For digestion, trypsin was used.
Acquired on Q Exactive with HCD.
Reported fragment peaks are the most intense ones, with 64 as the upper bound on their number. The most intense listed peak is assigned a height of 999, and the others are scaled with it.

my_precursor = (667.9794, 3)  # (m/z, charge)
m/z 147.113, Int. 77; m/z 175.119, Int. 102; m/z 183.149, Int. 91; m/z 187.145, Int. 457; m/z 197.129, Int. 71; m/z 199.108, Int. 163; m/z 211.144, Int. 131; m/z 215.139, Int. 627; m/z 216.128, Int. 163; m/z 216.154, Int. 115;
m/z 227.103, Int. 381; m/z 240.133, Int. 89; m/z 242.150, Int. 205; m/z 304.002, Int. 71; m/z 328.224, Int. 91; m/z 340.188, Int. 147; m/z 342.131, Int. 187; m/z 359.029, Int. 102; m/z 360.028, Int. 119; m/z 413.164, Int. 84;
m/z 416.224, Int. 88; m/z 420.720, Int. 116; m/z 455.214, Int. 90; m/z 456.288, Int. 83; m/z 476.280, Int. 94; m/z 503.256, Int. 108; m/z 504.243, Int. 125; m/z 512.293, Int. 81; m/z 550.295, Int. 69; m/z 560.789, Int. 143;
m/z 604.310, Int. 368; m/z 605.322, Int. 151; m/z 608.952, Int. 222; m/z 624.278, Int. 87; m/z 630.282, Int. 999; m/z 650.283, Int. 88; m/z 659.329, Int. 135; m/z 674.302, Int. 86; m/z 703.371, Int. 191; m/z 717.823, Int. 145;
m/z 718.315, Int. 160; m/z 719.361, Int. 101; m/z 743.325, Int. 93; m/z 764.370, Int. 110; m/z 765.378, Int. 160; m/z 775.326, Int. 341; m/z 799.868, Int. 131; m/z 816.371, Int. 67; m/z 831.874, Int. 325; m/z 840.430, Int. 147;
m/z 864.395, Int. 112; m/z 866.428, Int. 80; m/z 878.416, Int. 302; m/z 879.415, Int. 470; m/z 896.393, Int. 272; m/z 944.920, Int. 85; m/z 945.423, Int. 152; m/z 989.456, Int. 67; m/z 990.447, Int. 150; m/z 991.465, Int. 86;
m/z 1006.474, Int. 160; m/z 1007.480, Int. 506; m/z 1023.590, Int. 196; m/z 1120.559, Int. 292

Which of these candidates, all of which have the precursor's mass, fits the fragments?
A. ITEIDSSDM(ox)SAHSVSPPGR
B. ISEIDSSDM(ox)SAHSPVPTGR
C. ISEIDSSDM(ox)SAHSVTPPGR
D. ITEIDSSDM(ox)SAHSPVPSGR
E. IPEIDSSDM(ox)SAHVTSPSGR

IPEIDSSDM(ox)SAHVTSPSGR, choice E.

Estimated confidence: 0.99
Labelled peaks:
y1	175.119
a2	183.149
b2	211.144
b3	340.188
y4	416.224
y8^2	420.720
internal-PEID	455.214
y5	503.256
y6	604.310
y18^3	630.282
b12^2	650.283
y13^2	674.302
y7	703.371
y14^2	717.823
y15^2	775.326
y16-CH4SO^2	799.868
y16^2	831.874
y8	840.430
y17-CH4SO^2	864.395
y17^2	896.393
y18^2	944.920
y18^2 iso1	945.423
Likely co-fragmented peptide: TLIQNC(cam)GASTIR/2 at m/z 667.35, with b2 215.139, b3 328.224, y4 476.280, y7 764.370, y8 878.416, y9 1006.474